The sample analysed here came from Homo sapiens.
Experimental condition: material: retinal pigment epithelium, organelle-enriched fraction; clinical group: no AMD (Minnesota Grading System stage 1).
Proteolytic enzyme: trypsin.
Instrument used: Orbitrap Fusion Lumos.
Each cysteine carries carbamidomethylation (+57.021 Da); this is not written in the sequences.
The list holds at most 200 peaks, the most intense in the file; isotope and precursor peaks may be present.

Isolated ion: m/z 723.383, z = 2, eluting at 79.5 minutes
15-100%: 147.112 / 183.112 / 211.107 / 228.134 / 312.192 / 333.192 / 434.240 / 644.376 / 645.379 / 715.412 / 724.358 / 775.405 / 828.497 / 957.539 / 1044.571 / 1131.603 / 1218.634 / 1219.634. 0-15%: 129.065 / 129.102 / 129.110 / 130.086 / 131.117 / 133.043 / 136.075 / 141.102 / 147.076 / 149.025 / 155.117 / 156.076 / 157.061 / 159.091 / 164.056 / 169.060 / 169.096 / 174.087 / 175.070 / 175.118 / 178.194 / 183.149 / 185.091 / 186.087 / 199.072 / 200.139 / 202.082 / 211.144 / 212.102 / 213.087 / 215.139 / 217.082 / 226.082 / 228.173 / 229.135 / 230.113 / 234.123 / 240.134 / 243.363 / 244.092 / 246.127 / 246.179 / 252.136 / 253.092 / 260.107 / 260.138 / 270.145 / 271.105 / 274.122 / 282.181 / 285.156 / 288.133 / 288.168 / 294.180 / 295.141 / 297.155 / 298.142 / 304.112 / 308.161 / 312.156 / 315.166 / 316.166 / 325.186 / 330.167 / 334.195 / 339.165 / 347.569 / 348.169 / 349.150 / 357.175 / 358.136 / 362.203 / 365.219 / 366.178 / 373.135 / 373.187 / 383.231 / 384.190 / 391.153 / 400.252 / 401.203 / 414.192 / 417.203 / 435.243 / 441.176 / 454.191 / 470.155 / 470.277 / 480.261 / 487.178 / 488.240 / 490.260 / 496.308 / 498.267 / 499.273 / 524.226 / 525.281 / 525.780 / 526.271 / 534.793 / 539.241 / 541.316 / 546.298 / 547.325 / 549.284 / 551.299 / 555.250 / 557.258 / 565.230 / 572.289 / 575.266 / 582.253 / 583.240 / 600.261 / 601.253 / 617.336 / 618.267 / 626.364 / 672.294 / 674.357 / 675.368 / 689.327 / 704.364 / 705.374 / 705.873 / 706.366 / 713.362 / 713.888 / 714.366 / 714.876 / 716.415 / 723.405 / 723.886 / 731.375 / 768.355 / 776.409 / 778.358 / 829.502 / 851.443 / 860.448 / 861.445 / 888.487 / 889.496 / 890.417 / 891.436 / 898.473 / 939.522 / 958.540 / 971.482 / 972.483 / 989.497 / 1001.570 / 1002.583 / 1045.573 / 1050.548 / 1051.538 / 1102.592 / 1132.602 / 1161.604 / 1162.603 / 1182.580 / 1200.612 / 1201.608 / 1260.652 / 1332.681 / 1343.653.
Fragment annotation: 147.112 is y1 +K; 333.192 is y2 +W; 434.240 is y3 +T; 547.325 is y4 +I; 644.376 is y5 +P; 715.412 is y6 +A; 828.497 is y7 +L; 957.539 is y8 +E; 1044.571 is y9 +S; 1131.603 is y10 +S; 1218.634 is y11 +S; 1332.681 is y12 +N; 228.134 is b2 +LN; 315.166 is b3 +S; 618.267 is b6 +SSE; 129.102 is y1-H2O; 130.086 is y1-NH3; 626.364 is y5-H2O; 939.522 is y8-H2O; 211.107 is b2-NH3; 297.155 is b3-H2O; 298.142 is b3-NH3; 384.190 is b4-H2O; 600.261 is b6-H2O; 200.139 is a2; 141.102 is int. AP-CO; 147.076 is int. SS-CO; 157.061 is int. SS-H2O; 169.096 is int. AP; 174.087 is int. NS-CO; 175.070 is int. SS; 183.149 is int. PI-CO; 199.072 is int. SE-H2O; 202.082 is int. NS; 211.144 is int. PI; 215.139 is int. IT; 217.082 is int. SE; 260.138 is int. TW-CO; 282.181 is int. LAP; 288.133 is int. TW; 294.180 is int. PIT-H2O; 304.112 is int. SSE; 312.156 is int. SEL-H2O; 312.192 is int. PIT; 330.167 is int. SEL; 383.231 is int. APIT; 401.203 is int. SELA; 498.267 is int. PITW; 159.091 is imm W; 229.135 is b2 iso1; 334.195 is y2 iso1; 435.243 is y3 iso1; 499.273 is int. PITW iso1; 645.379 is y5 iso1; 716.415 is y6 iso1; 829.502 is y7 iso1; 958.540 is y8 iso1; 1045.573 is y9 iso1; 1132.602 is y10 iso1; 1219.634 is y11 iso1
Leading candidate: LNSSSELAPITWK 0.99
Modifications: none
Elemental formula: C65H104N16O21
Monoisotopic mass: 1444.7562 Da
Explained intensity: 60%
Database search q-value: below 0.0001